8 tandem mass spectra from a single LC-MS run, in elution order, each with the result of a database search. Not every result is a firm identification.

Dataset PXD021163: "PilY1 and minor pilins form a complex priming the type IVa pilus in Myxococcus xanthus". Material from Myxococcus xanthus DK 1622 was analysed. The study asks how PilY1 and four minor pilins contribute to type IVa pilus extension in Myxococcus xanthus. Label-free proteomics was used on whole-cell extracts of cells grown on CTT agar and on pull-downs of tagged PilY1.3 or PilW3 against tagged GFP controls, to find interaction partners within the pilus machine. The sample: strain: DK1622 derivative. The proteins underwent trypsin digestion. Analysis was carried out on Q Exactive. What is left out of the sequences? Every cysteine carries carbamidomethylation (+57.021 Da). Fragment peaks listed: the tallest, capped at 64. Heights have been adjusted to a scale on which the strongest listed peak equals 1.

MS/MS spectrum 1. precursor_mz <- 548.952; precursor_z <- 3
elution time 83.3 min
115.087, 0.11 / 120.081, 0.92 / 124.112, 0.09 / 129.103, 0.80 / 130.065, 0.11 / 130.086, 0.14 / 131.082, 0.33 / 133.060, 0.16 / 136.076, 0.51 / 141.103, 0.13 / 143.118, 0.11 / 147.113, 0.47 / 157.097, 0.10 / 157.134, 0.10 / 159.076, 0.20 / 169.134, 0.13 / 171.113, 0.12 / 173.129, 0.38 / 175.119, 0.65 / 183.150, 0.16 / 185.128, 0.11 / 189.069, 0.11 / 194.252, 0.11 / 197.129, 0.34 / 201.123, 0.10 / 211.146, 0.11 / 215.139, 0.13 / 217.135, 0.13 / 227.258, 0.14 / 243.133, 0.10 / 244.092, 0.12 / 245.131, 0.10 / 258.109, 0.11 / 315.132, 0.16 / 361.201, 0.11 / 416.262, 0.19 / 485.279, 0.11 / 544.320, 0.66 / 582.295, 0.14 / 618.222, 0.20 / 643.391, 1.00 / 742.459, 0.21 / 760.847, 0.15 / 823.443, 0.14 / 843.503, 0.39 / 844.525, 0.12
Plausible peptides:
- MGN(deam)GAGELATVVQQLR (90%)
Calculated monoisotopic mass: 1643.8301 Da | Species: Myxococcus xanthus
Peak identities:
643.391  y5
544.320  y4
175.119  y1
843.503  y7
742.459  y6
618.222  b7
416.262  y3
315.132  internal GAGE
244.092  internal N(deam)GA
258.109  internal AGE
189.069  b2

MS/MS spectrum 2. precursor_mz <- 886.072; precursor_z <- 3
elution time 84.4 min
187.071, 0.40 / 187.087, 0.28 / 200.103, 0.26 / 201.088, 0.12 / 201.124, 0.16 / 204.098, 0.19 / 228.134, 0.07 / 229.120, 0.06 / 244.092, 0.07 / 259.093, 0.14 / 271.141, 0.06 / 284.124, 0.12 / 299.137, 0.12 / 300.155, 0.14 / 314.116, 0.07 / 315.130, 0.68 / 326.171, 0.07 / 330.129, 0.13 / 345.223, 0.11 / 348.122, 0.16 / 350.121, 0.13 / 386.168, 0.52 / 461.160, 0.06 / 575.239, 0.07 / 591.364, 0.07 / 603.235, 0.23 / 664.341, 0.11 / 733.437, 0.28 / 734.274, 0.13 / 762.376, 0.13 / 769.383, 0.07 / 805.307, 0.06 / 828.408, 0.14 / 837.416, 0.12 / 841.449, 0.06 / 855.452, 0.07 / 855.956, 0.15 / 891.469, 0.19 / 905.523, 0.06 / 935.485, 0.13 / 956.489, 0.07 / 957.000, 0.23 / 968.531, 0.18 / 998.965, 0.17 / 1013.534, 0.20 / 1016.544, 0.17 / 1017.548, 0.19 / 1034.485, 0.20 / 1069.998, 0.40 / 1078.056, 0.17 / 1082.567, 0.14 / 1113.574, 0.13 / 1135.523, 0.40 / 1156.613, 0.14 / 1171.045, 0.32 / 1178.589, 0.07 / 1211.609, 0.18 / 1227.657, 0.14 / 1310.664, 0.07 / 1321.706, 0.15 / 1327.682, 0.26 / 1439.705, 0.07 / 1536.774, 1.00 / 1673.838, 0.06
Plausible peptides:
- DAQAMAACYHPEVEFSDAAFVGLR via the M+1 peak (99%)
Calculated monoisotopic mass: 2654.1894 Da | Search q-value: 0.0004 | Species: Myxococcus xanthus
Peak identities:
1536.774  y14
315.130  b3
386.168  b4
1069.998  y19^2+
187.071  b2
1135.523  y20^2+
1171.045  y21^2+
733.437  y7
200.103  internal AQ
1034.485  y18^2+
1211.609  y11
998.965  y17^2+
201.124  internal EV-CO
828.408  y15-H2O^2+
1082.567  y10
935.485  y9
837.416  y15^2+
345.223  y3
1439.705  y13
326.171  internal PEV
591.364  y5
1310.664  y12
271.141  internal AQA
461.160  internal CYH
229.120  internal EV
1673.838  y15

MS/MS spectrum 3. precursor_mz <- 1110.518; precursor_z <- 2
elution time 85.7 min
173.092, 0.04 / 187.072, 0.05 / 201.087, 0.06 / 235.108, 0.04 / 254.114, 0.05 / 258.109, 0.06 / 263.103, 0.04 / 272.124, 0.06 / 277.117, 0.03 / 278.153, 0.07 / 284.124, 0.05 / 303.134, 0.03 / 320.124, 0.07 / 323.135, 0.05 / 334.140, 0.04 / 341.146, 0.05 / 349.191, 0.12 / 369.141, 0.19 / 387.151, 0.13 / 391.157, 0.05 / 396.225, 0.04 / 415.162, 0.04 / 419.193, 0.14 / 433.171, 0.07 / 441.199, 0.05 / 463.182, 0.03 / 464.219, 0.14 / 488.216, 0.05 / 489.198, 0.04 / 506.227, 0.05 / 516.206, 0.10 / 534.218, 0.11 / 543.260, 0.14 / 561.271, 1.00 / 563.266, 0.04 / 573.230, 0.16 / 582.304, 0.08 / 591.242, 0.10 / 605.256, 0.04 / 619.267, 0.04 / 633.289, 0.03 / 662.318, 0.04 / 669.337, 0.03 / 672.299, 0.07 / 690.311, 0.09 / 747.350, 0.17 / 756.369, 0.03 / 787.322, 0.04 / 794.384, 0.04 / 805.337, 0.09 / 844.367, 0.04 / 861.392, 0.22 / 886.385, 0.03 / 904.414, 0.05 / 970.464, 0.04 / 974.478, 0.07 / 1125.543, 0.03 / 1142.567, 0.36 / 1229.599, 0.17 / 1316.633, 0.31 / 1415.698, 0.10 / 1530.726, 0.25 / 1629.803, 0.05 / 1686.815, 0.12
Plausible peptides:
- EAADFGVDVSSPAINWPN(deam)AMK (99%)
Calculated monoisotopic mass: 2219.0205 Da | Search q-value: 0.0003 | Species: Myxococcus xanthus
Peak identities:
561.271  y5
1142.567  y10
1316.633  y12
1530.726  y14
861.392  y7
369.141  b4-H2O
747.350  y6
1229.599  y11
573.230  b6-H2O
419.193  internal DFGV
464.219  y4
387.151  b4
1686.815  y16
349.191  y3
534.218  b5
516.206  b5-H2O
1415.698  y13
591.242  b6
690.311  b7
805.337  b8
582.304  internal PAINW
320.124  internal DFG
974.478  y8
278.153  y2
672.299  b7-H2O
201.087  b2
258.109  internal AAD
272.124  b3
506.227  a5
254.114  b3-H2O
284.124  internal PN(deam)A
187.072  internal AD
1629.803  y15
904.414  b9
787.322  b8-H2O
396.225  internal PAIN
235.108  internal DF-CO
334.140  internal ADF
173.092  a2
263.103  internal DF
662.318  a7
844.367  y7-NH3
415.162  internal PN(deam)AM
1125.543  y10-NH3

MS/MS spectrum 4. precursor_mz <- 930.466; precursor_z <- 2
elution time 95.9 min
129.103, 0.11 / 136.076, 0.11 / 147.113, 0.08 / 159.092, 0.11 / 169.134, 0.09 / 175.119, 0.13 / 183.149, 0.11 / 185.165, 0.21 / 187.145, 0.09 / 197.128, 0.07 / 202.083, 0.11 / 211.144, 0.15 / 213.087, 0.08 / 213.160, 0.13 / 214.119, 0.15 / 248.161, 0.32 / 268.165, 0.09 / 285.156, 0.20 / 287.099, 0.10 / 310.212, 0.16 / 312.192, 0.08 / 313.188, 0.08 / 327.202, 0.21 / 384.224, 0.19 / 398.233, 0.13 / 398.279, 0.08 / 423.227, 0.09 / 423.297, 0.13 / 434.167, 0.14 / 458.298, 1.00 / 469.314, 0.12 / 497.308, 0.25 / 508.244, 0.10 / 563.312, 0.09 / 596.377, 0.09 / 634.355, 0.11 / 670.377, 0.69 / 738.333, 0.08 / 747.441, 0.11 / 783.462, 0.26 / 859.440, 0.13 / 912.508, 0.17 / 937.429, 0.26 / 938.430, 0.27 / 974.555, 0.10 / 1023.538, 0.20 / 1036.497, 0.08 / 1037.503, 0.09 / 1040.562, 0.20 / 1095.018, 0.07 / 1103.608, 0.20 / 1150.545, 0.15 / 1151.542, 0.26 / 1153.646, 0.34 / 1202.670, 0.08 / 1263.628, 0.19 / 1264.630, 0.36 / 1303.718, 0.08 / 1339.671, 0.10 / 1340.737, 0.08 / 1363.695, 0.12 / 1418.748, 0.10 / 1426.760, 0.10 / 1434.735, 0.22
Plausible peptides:
- FGNN(deam)SWLQELPDPITK (75%)
- FGN(deam)NSWLQELPDPITK (25%)
These differ only in where the modification sits.
Species: Myxococcus xanthus
Peak identities (top candidate):
458.298  y4
670.377  y6
1153.646  y10
248.161  y2
783.462  y7
1040.562  y9
1023.538  y9-NH3
912.508  y8
434.167  b4
129.103  y1-H2O
159.092  imm. W
1426.760  y12
287.099  internal GNN(deam)
423.227  internal LPDP
147.113  y1
312.192  internal PIT

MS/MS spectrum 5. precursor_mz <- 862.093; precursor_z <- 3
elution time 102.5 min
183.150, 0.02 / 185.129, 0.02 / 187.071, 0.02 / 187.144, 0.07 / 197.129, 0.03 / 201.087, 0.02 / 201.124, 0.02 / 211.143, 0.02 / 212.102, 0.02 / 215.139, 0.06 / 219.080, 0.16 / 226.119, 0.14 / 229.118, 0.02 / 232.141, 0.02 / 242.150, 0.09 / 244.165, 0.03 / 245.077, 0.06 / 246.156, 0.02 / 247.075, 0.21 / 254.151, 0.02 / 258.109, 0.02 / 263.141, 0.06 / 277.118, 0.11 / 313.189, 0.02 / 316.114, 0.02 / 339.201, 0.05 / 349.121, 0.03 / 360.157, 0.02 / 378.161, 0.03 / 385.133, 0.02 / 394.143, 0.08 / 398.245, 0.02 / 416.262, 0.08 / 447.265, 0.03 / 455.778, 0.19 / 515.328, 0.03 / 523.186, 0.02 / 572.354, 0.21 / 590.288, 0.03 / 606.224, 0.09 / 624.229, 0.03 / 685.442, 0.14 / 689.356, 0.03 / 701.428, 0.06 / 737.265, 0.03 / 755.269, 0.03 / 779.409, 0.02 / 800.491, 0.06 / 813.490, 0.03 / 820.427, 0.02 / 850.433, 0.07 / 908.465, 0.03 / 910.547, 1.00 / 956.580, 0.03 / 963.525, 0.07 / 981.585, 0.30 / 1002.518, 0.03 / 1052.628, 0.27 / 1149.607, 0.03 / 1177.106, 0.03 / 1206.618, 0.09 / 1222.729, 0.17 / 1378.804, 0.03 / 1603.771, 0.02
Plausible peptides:
- DMFETMYSAEGVGLAAPQIGVLQR via the M+1 peak (99%)
Calculated monoisotopic mass: 2582.2509 Da | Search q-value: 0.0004 | Species: Myxococcus xanthus
Peak identities:
910.547  y8
981.585  y9
1052.628  y10
247.075  b2
572.354  y5
455.778  y8^2+
1222.729  y12
219.080  a2
226.119  internal PQ
685.442  y6
277.118  internal FE
606.224  b5-H2O
242.150  internal QI
394.143  b3
416.262  y3
339.201  internal PQI
813.490  y7
755.269  b6
515.328  y4
1378.804  y14
447.265  y8-NH3^2+
737.265  b6-H2O
624.229  b5
258.109  internal AEG
185.129  internal LA
201.087  internal AE
313.189  internal GLAA
523.186  b4
187.071  internal EG

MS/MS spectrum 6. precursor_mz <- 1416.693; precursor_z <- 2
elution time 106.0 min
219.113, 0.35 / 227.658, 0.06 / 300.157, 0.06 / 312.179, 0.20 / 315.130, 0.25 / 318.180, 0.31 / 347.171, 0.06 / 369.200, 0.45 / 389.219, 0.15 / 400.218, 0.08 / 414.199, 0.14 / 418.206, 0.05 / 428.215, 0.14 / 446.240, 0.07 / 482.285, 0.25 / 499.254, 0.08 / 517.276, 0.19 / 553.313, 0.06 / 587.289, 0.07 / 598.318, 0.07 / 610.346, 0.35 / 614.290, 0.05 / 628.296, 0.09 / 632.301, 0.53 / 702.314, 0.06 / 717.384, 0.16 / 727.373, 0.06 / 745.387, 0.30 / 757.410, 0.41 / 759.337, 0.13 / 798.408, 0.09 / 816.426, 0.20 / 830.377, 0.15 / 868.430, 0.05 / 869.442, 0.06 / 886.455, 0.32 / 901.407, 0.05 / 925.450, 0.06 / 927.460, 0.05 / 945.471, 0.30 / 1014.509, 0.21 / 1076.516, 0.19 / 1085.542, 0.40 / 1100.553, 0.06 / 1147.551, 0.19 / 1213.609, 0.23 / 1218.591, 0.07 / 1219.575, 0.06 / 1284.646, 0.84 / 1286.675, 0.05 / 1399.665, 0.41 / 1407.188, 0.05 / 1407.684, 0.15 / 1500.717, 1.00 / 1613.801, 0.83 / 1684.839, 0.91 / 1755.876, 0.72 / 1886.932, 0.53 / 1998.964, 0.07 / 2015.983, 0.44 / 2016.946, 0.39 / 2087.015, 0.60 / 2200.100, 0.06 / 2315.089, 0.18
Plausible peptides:
- AFVAGADIAEMAALTDAQAQEFGALGHR via the M+1 peak (99%)
Calculated monoisotopic mass: 2830.3708 Da | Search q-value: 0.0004 | Species: Myxococcus xanthus
Peak identities:
1500.717  y14
1684.839  y16
1284.646  y12
1613.801  y15
1755.876  y17
2087.015  y20
632.301  b7
1886.932  y18
369.200  y3
2015.983  y19
1399.665  y13
757.410  y7
1085.542  y10
610.346  y6
219.113  b2
886.455  y8
318.180  b3
745.387  b8
945.471  b10
315.130  internal DAQ
482.285  y4
1213.609  y11
1014.509  y9
312.179  y2
816.426  b9
1076.516  b11
517.276  b6
1147.551  b12
2315.089  y22
389.219  b4
1407.684  prec-NH3^2+
798.408  b9-H2O
1998.964  y19-NH3
1218.591  b13
446.240  b5
869.442  y8-NH3
300.157  internal ADI
2200.100  y21
553.313  y5
727.373  b8-H2O
1100.553  y21^2+
1407.188  prec-H2O^2+
868.430  y8-H2O
927.460  b10-H2O
614.290  b7-H2O

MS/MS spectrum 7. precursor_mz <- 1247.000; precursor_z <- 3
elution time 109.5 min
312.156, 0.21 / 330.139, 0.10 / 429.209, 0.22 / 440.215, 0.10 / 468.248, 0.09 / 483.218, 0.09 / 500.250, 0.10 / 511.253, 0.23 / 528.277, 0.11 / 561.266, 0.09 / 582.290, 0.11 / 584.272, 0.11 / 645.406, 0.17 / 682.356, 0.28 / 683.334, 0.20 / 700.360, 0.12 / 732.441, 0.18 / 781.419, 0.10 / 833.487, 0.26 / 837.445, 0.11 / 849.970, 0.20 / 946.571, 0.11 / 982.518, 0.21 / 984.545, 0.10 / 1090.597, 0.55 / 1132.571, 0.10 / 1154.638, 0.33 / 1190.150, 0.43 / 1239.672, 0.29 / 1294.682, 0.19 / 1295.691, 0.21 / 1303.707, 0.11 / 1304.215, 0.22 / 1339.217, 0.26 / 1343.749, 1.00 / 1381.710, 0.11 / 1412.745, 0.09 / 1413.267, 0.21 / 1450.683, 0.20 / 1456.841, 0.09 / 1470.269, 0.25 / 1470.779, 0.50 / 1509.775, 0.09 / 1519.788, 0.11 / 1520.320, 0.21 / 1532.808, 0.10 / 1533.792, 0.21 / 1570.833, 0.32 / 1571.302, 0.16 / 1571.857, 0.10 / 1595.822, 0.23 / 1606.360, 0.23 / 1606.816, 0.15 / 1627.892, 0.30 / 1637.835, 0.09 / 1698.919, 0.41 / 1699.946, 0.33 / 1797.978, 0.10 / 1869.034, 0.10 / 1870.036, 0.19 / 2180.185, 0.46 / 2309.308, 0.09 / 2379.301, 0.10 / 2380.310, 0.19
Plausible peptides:
- VVSGNAATVDFAQVAGAPDVAVAGNLPYHLTSPILFR via the M+1 peak (99%)
Calculated monoisotopic mass: 3736.9577 Da | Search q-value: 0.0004 | Species: Myxococcus xanthus
Peak identities:
1343.749  y11
1090.597  y20^2+
1470.779  y28^2+ iso1
2180.185  y20
1190.150  y23^2+
1698.919  y15
1154.638  y22^2+
1627.892  y14
1239.672  y24^2+
682.356  b8-H2O
833.487  y7
1339.217  y26^2+
1470.269  y28^2+
511.253  b6-NH3
1595.822  b33^2+
1304.215  y25^2+ iso1
312.156  internal PDV
849.970  y15^2+
683.334  b8-NH3
1870.036  y17 iso1
1294.682  y25-H2O^2+
2380.310  y23 iso1
732.441  y6
645.406  y5
700.360  b8
1519.788  y29^2+
582.290  b7-NH3
528.277  b6
946.571  y8
1303.707  y25^2+
1869.034  y17
330.139  internal SGNA
984.545  y18^2+
1132.571  b12
440.215  b5-NH3
1797.978  y16
781.419  b9-H2O
2379.301  y23
1412.745  y27^2+
1456.841  y12
1637.835  b18-H2O

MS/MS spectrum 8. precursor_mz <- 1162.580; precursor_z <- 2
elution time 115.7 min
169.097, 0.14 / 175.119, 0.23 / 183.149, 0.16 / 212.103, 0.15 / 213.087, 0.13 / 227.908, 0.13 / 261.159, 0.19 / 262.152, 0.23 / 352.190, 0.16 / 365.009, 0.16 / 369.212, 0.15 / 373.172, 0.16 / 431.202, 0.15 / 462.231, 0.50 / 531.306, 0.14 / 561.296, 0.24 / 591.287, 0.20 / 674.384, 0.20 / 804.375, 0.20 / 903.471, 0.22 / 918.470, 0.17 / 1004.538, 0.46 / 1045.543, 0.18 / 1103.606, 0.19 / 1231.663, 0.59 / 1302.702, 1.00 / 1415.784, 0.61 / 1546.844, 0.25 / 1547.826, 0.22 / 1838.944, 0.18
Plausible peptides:
- N(deam)SGLNSGFMIAQVTSAALVAESR (85%)
Calculated monoisotopic mass: 2323.1478 Da | Species: Myxococcus xanthus
Peak identities:
1302.702  y13
1415.784  y14
1231.663  y12
462.231  y4
1004.538  y10
561.296  y5
175.119  y1
262.152  y2
674.384  y6
1103.606  y11
373.172  b4